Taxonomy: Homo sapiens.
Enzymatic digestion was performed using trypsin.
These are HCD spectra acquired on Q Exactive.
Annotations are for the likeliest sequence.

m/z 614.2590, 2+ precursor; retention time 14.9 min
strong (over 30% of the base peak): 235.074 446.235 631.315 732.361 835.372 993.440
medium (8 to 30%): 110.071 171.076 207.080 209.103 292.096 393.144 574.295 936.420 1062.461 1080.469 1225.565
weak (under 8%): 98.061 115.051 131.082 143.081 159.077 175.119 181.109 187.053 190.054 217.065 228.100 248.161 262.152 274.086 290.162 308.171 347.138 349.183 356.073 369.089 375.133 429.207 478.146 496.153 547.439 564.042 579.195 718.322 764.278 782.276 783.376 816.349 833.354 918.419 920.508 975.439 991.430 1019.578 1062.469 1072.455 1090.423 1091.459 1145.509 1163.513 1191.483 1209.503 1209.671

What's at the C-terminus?
Arginine, symbol R.

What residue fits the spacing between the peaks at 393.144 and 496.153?
Measured gap 103.009 versus residue mass 103.009: a match to cysteine (C).

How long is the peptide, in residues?
Residue count: 12.

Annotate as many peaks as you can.
131.082,int. GT-CO
159.077,int. GT
171.076,b2-CH4SO
175.119,y1
207.080,a2
217.065,b2-H2O
228.100,b3-CH4SO
235.074,b2
262.152,y2
274.086,b3-H2O
292.096,b3
349.183,y3
375.133,b4-H2O
393.144,b4
429.207,y4-NH3
446.235,y4
478.146,b5-H2O
496.153,b5
574.295,y5
579.195,b6-H2O
631.315,y6
732.361,y7
782.276,b8
835.372,y8
936.420,y9
975.439,y10-H2O
993.440,y10
1062.461,y11-H2O
1080.469,y11

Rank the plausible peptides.
M[Oxidation]SGTCTGQPSSR
Reliability: firm

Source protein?
Partner and localizer of BRCA2 (PALB2, Q86YC2), residues 465 to 476.

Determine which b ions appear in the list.
b2, b3, b4, b5 and b8.